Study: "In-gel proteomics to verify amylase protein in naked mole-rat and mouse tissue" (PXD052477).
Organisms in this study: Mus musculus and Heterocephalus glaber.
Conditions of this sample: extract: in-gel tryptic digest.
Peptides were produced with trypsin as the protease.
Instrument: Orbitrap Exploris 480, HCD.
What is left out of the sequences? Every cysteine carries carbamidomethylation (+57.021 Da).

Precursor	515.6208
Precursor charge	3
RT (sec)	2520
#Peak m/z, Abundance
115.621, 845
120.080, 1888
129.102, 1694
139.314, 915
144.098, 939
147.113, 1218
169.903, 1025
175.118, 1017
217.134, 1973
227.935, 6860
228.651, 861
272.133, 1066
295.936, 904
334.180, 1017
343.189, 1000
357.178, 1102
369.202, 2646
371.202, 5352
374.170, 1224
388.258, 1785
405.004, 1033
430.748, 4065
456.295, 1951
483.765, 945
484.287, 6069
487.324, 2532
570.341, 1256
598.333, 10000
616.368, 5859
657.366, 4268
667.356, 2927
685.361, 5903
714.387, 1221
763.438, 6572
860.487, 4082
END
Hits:
- RDVINSPFEVQLK, very high
Mods: none; Theoretical neutral mass: 1543.8358 Da; Precursor error: +3.1 ppm; Bonds covered: 10 of 12; Precursor neutral mass: 1543.841 Da
What each peak is: F immonium 120.080, y1-H2O 129.102, y1 147.113, b2 272.133, b6-H2O 2+ 334.180, b6 2+ 343.189, int. EVQ 357.178, b3 371.202, int. PFE 374.170, y3 388.258, y7 2+ 430.748, a4 456.295, b4 484.287, y4 487.324, b5 598.333, y5 616.368, a6 657.366, b6-H2O 667.356, b6 685.361, int. PFEVQL 714.387, y6 763.438, y7 860.487